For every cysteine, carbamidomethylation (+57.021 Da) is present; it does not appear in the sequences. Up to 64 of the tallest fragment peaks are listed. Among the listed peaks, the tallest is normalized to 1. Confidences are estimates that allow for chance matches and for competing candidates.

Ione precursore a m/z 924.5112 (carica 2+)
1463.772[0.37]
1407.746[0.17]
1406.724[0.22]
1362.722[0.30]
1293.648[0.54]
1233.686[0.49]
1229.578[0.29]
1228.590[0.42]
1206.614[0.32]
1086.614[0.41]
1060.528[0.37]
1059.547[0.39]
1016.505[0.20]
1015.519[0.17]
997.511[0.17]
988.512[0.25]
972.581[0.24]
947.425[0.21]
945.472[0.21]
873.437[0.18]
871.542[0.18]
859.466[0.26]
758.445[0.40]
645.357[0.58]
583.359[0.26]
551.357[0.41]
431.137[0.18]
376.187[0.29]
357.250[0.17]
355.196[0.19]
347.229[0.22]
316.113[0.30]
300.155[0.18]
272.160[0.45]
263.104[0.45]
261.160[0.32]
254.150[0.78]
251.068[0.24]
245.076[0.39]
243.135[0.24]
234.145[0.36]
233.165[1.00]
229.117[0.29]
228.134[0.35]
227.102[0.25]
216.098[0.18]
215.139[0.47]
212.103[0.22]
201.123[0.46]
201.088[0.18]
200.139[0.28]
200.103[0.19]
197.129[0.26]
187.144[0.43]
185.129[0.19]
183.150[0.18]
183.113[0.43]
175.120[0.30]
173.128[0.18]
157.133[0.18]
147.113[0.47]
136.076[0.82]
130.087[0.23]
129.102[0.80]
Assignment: LSALTEFNTLLGEQAIK, 0.99
Theoretical neutral mass: 1847.0040 Da | Intensity explained: 31% | Bond coverage: 9 of 16
Ions assigned: y1 147.113, y6 645.357, y7 758.445, y10 1086.614, y11 1233.686, y12 1362.722, y13 1463.772, b2 201.123, b3 272.160, y1-18 129.102, y1-17 130.087, b2-18 183.113, b3-18 254.150, a2 173.128, internal-LGE 300.155

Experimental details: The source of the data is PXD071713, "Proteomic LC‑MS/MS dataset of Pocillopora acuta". Sample from Pocillopora acuta. Conditions of this sample: material: whole larvae (pool of 10); time: planula larva. Proteins were cut into peptides with trypsin. The mass spectrometer used was Q Exactive HF, with HCD as the fragmentation method.